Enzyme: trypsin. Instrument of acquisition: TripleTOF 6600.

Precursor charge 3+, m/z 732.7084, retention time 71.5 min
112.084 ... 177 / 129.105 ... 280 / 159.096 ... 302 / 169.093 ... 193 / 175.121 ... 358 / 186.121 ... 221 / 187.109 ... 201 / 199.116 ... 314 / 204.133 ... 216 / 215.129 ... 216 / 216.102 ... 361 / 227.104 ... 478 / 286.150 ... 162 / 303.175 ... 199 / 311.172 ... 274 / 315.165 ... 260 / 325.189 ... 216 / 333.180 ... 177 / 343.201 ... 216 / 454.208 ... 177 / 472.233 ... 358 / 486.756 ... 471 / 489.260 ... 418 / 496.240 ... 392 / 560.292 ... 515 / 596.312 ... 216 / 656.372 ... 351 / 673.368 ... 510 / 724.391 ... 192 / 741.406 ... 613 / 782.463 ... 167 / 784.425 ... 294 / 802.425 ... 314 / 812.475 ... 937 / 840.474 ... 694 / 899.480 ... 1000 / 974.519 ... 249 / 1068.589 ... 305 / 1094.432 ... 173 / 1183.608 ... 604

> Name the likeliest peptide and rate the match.
SPFRPVGVIDDNPELAWQR
Estimated probability: 99%

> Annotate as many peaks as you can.
y1 175.12 | y2 303.18 | y3 489.26 | y4 560.29 | y5 673.37 | y6 802.43 | y7 899.48 | b7 741.41 | b8 840.47 | b10 1068.59 | b11 1183.61 | y2-17 286.15 | y3-17 472.23 | y6-18 784.43 | b7-17 724.39 | a8 812.48 | int(PE) 227.10

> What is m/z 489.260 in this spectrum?
m/z 489.260: y3, the last 3 residues (WQR), charge 1+.

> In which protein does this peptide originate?
Predicted nucleoside-diphosphate sugar epimerases (Cgl0347, Q8NTG0), residues 178 to 196.

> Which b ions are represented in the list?
b7, b8, b10 and b11.